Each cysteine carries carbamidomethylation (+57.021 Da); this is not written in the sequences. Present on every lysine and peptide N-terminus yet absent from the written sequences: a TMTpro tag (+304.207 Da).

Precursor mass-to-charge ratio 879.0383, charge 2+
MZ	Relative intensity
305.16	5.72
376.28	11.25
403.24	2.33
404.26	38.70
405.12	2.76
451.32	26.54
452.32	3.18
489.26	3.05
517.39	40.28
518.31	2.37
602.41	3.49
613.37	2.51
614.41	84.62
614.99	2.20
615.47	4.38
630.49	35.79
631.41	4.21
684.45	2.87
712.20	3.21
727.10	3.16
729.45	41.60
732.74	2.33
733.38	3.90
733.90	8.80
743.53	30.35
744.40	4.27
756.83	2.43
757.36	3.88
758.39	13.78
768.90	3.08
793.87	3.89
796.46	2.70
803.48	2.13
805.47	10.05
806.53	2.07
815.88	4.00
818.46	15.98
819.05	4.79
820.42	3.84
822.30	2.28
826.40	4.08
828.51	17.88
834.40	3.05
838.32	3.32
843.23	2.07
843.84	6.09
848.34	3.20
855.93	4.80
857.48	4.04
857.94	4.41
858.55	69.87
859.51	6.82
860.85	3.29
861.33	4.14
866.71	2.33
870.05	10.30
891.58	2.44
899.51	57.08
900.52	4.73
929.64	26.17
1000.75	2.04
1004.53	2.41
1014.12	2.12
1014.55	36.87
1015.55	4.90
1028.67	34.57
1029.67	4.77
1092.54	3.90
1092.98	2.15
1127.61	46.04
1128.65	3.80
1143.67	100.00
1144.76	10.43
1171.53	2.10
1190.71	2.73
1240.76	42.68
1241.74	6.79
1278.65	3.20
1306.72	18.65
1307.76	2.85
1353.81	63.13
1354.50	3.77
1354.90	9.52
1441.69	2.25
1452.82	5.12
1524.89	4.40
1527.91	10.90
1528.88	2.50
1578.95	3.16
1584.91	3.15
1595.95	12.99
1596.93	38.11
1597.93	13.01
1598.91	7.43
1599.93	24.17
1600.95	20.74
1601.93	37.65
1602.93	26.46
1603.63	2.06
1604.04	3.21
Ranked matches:
* VIILDAVDYK, secure, 99%
Chemical formula: C70[13C]14H139N13[15N]4O22 | Calculated monoisotopic mass: 1756.0632 Da | Error: -0.6 ppm | Backbone bonds with an ion: 9 of 9 | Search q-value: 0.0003 | Protein: L-arabinose-binding periplasmic protein AraF (KY5_6183, A0A291QHL6) | Organism: Streptomyces formicae
Ion assignments: 451.32 y1, 614.41 y2, 729.45 y3, 828.51 y4, 899.51 y5, 1014.55 y6, 1127.61 y7, 1240.76 y8, 1353.81 y9, 404.26 b1, 517.39 b2, 630.49 b3, 743.53 b4, 858.55 b5, 929.64 b6, 1028.67 b7, 1143.67 b8, 1306.72 b9, 376.28 a1, 602.41 a3, 870.05 precursor-H2O++, 405.12 b1 iso1, 452.32 y1 iso1, 518.31 b2 iso1, 631.41 b3 iso1, 744.40 b4 iso1, 859.51 b5 iso1, 900.52 y5 iso1, 1015.55 y6 iso1, 1029.67 b7 iso1, 1128.65 y7 iso1, 1144.76 b8 iso1, 1241.74 y8 iso1, 1307.76 b9 iso1

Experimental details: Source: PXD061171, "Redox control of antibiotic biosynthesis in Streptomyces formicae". The sample was prepared from Streptomyces formicae. Sample details: material: whole-cell biomass; medium: SFM agar; time: 5 days growth. Peptides were produced with trypsin as the protease. Spectra were acquired by CID fragmentation; the instrument was Orbitrap Eclipse. Low-resolution MS/MS; allow 0.5 m/z on fragment masses.